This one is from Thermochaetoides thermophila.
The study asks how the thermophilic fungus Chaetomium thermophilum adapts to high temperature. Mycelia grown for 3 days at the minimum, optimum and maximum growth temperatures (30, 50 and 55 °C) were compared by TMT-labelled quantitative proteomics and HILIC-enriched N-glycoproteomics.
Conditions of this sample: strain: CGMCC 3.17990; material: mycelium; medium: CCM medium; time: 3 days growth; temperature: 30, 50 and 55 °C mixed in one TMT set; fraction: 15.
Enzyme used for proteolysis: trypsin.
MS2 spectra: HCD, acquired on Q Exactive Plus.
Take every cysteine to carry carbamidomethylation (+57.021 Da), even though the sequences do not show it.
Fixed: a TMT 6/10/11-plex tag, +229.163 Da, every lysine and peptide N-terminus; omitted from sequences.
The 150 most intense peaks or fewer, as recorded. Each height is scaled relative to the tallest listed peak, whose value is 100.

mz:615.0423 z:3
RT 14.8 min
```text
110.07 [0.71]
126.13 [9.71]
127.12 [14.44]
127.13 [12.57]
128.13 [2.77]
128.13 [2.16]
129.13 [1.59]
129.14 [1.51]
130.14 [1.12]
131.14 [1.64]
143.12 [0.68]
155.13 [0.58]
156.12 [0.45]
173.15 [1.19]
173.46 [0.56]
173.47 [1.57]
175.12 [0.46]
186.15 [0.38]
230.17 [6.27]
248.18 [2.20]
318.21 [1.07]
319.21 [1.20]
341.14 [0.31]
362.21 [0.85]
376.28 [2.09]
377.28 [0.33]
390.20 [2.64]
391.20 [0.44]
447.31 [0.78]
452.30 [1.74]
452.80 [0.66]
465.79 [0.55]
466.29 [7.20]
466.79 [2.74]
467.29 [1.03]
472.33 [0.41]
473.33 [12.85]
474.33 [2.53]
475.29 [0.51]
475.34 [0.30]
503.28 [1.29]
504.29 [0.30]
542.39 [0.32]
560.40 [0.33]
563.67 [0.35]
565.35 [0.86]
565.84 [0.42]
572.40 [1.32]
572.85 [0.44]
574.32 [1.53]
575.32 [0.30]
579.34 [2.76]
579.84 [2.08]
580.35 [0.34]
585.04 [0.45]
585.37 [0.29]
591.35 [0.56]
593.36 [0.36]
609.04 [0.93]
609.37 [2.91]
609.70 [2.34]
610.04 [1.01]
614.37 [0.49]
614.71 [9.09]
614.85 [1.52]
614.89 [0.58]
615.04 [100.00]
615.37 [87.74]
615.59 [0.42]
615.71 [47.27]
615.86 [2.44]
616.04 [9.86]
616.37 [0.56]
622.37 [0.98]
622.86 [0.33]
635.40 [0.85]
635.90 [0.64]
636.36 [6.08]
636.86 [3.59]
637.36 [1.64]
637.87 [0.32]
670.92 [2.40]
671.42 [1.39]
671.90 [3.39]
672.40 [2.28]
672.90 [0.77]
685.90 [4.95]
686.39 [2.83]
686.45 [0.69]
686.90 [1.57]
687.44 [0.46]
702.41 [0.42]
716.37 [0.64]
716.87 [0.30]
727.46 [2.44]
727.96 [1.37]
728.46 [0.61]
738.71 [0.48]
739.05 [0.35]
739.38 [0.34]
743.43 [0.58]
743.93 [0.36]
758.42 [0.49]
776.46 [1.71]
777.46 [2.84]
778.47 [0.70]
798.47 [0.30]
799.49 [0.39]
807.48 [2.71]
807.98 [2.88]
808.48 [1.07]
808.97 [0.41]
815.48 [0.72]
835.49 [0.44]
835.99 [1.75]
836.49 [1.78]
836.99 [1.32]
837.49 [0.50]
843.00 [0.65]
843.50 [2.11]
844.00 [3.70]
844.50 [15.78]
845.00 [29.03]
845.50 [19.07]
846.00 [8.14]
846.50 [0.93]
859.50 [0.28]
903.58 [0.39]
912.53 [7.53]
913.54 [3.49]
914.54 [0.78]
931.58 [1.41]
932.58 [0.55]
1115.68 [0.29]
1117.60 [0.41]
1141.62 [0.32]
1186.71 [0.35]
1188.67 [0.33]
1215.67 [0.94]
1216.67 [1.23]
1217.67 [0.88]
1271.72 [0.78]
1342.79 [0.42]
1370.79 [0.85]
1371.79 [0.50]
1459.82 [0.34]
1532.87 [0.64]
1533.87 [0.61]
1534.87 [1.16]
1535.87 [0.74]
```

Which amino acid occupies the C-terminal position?
Lysine [K].

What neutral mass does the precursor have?
Computed: 1842.105 Da. Method: (m/z − 1.00728) × 3.

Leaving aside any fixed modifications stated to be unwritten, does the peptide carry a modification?
Nope.

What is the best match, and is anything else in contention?
CIAKPENVPK
Confidence: 99%
Next best: nothing close

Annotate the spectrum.
m/z 126.13: reporter
m/z 127.12: reporter
m/z 127.13: reporter
m/z 128.13: reporter
m/z 128.13: reporter
m/z 129.13: reporter
m/z 129.14: reporter
m/z 130.14: reporter
m/z 131.14: reporter
m/z 230.17: intact tag
m/z 341.14: int(PEN)
m/z 362.21: a1
m/z 376.28: y1
m/z 377.28: y1 isotope
m/z 390.20: b1
m/z 391.20: b1 isotope
m/z 466.29: b4^2
m/z 466.79: b4^2 isotope
m/z 467.29: b4^2 2nd isotope
m/z 473.33: y2
m/z 474.33: y2 isotope
m/z 475.29: a2
m/z 475.34: y2 2nd isotope
m/z 503.28: b2
m/z 504.29: b2 isotope
m/z 542.39: int(IAK)
m/z 572.40: y3
m/z 574.32: b3
m/z 575.32: b3 isotope
m/z 579.34: b6^2
m/z 579.84: b6^2 isotope
m/z 580.35: b6^2 2nd isotope
m/z 609.04: parent-H2O^3
m/z 609.37: parent-NH3^3
m/z 609.70: parent-NH3^3 isotope
m/z 610.04: parent-NH3^3 2nd isotope
m/z 615.04: parent^3
m/z 615.37: parent^3 isotope
m/z 615.71: parent^3 2nd isotope
m/z 616.04: parent^3 3rd isotope
m/z 635.40: y7^2
m/z 635.90: y7^2 isotope
m/z 636.36: b7^2
m/z 636.86: b7^2 isotope
m/z 637.36: b7^2 2nd isotope
m/z 637.87: b7^2 3rd isotope
m/z 670.92: y8^2
m/z 671.42: y8^2 isotope
m/z 685.90: b8^2
m/z 727.46: y9^2
m/z 727.96: y9^2 isotope
m/z 728.46: y9^2 2nd isotope
m/z 815.48: y5
m/z 903.58: a4
m/z 912.53: y6
m/z 913.54: y6 isotope
m/z 914.54: y6 2nd isotope
m/z 931.58: b4
m/z 932.58: b4 isotope
m/z 1271.72: b7
m/z 1342.79: a8
m/z 1370.79: b8
m/z 1371.79: b8 isotope